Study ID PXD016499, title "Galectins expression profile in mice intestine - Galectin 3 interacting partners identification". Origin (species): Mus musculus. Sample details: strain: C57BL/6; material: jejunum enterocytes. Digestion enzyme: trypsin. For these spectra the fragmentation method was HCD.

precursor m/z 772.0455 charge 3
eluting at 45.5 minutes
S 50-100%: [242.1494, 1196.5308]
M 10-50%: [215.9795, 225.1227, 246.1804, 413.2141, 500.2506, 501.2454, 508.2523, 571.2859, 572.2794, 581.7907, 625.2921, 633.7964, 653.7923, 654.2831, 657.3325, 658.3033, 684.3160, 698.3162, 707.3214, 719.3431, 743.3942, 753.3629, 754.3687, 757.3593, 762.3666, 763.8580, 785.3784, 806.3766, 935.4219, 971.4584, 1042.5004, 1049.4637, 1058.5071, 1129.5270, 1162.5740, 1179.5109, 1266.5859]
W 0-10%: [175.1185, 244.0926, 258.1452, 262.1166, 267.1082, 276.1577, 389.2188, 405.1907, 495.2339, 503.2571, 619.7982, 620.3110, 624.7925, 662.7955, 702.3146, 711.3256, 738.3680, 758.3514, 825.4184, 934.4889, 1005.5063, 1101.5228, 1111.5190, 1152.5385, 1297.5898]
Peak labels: y8 = 934.4889, y10 = 1162.5740, y10++ = 581.7907, y19++ = 1058.5071, b8++ = 405.1907, b11 = 1152.5385, b10-H2O = 1005.5063, b10-H2O++ = 503.2571, a3 = 258.1452
Likeliest peptide: TPSVESHALTEPMEDKNISTK
P(correct): 0.60
Competing matches: none found
Precursor neutral mass: 2313.115 Da